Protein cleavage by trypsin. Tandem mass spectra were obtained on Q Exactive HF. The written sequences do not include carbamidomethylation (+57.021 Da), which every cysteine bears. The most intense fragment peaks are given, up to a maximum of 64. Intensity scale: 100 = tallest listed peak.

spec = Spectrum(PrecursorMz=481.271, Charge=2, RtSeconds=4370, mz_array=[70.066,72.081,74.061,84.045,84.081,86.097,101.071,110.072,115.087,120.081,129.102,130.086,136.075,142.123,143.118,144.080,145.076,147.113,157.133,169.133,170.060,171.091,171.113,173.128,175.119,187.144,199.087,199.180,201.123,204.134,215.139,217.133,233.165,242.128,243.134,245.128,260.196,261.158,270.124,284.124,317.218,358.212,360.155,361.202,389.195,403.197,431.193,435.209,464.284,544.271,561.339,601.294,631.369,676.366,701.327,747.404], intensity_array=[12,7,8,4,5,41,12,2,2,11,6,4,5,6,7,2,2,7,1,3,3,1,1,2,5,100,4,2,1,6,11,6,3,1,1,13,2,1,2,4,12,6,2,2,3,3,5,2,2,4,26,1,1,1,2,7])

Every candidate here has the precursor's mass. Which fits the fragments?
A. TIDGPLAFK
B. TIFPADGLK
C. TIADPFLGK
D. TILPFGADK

The answer is C, TIADPFLGK. Matched b and y ions by option: 3 for A, 5 for B, 8 for C and 3 for D.

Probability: 0.99
Fragment matches: P immonium 70.066, a1 74.061, K-NH3 immonium 84.081, L/I immonium 86.097, F immonium 120.081, y1-H2O 129.102, y1-NH3 130.086, LG-CO internal 143.118, y1 147.113, LG internal 171.113, a2 187.144, y2 204.134, b2 215.139, PF-CO internal 217.133, FL-CO internal 233.165, PF internal 245.128, FL internal 261.158, ADP internal 284.124, y3 317.218, PFL internal 358.212, DPF internal 360.155, ADPF internal 431.193, y4 464.284, y5 561.339, y6 676.366, y7 747.404